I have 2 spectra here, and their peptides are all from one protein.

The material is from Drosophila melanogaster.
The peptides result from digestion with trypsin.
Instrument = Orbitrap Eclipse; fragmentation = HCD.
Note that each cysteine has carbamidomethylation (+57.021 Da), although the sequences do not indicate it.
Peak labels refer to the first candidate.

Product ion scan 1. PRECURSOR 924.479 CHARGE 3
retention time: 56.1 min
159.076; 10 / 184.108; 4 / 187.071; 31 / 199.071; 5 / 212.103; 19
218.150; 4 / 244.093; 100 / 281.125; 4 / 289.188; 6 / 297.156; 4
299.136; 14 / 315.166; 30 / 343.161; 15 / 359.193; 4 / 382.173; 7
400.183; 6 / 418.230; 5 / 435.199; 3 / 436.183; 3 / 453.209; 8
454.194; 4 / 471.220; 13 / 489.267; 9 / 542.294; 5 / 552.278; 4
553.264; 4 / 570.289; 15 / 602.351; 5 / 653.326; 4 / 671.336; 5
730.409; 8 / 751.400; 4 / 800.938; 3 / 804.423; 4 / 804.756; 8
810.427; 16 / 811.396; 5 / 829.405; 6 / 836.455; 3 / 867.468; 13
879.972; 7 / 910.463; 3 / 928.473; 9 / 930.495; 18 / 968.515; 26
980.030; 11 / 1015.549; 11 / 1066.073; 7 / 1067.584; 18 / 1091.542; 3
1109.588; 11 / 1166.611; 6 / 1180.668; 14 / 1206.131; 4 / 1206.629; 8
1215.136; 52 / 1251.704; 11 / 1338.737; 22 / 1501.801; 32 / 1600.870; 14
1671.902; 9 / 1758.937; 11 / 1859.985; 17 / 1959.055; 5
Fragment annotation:
  218.150 y2 +AK
  289.188 y3 +A
  418.230 y4 +E
  489.267 y5 +A
  602.351 y6 +I
  730.409 y7 +Q
  867.468 y8 +H
  968.515 y9 +T
  1067.584 y10 +V
  1180.668 y11 +L
  1251.704 y12 +A
  1338.737 y13 +S
  1501.801 y14 +Y
  751.400 y14(2+)
  1600.870 y15 +V
  800.938 y15(2+)
  1671.902 y16 +A
  836.455 y16(2+)
  1758.937 y17 +S
  879.972 y17(2+)
  1859.985 y18 +T
  930.495 y18(2+)
  1959.055 y19 +V
  980.030 y19(2+)
  1015.549 y20(2+) +A
  1066.073 y21(2+) +T
  1109.588 y22(2+) +S
  1166.611 y23(2+) +N
  1215.136 y24(2+) +P
  187.071 b2 +DA
  244.093 b3 +G
  343.161 b4 +V
  1206.131 y24-18(2+)
  1206.629 y24-17(2+)
  159.076 a2
  315.166 a4
  184.108 internal-PN-28
  212.103 internal-PN
  281.125 internal-PNS-18
  299.136 internal-PNS
  359.193 internal-STAV
  400.183 internal-PNST
  471.220 internal-PNSTA
  570.289 internal-PNSTAV
Hits:
1) DAGVPNSTAVTSAVYSALVTHQIAEAAK (0.99)

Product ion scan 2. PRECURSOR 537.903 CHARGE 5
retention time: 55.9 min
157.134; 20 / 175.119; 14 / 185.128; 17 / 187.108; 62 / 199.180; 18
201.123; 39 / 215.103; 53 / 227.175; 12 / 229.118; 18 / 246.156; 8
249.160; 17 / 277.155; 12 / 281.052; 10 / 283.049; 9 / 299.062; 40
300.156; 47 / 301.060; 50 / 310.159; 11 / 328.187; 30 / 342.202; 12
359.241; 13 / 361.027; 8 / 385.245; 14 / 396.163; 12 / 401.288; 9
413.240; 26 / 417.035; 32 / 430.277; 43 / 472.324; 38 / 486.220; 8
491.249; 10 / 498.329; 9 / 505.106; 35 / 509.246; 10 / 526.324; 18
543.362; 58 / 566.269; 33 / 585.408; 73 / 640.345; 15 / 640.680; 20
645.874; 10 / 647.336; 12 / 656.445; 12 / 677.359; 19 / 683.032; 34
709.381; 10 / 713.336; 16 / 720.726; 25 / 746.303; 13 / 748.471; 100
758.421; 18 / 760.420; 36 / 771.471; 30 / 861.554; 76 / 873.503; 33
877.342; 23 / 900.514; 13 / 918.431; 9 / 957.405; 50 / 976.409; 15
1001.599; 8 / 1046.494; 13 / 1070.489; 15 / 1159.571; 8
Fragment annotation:
  647.336 y5
  760.420 y6 +L
  873.503 y7 +I
  1001.599 y8 +K
  645.874 y11(2+) +AAF
  640.345 y16(3+)
  683.032 y17(3+) +Q
  720.726 y18(3+) +L
  758.421 y19(3+) +L
  185.128 b2 +LA
  300.156 b3 +D
  413.240 b4 +L
  526.324 b5 +L
  157.134 a2
  385.245 a4
  498.329 a5
  342.202 internal-DLL
  486.220 internal-LEEN
  640.680 y16(3+) M+1
Hits:
1) LADLLLQEERVDAAFKILEENKK (0.99)
Another precursor seems to contribute: HSGNIGFEDILAIAR, 3+, precursor 538.29. Ions: y1 175.119, y2 246.156, y3 359.241, b4 396.163, y4 430.277, b5 509.246, y5 543.362, b6 566.269, y6 656.445, b7 713.336, y7 771.471, y8 900.514, b9 957.405, b10 1070.489

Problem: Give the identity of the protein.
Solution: Leucine-rich PPR motif-containing protein, mitochondrial (bsf, Q9VJ86).

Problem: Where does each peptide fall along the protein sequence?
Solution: DAGVPNSTAVTSAVYSALVTHQIAEAAK (476-503), LADLLLQEERVDAAFKILEENKK (753-775).

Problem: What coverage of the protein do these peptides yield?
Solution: Coverage: 51 of 1412 residues, 4%.